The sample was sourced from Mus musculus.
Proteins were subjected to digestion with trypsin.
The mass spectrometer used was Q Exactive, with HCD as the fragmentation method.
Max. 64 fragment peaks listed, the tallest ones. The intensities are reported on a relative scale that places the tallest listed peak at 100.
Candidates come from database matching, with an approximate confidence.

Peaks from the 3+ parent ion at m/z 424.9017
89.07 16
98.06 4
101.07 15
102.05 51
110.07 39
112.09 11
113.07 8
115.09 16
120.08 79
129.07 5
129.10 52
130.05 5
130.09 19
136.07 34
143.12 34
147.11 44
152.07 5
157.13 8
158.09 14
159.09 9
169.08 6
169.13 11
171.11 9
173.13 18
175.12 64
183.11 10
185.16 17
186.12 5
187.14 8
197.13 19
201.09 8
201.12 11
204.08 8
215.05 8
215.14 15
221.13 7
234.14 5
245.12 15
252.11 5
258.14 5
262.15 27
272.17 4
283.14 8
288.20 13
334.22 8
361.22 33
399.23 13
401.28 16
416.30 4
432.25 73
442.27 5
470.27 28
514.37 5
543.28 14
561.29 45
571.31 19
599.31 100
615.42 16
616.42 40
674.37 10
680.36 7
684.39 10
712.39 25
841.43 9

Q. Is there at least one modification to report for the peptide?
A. The answer is no.

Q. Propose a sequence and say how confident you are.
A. RLEAELEAVSR (99%)

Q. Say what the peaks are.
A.
ion	m/z
immonium E	102.05
immonium R-17	112.09
y1-17	158.09
y1	175.12
y2-17	245.12
internal-AVS	258.14
y2	262.15
y3	361.22
b3	399.23
y4	432.25
a4	442.27
b4	470.27
y5-18	543.28
y5	561.29
a5	571.31
b5	599.31
y6	674.37
a6	684.39
b6	712.39
b7	841.43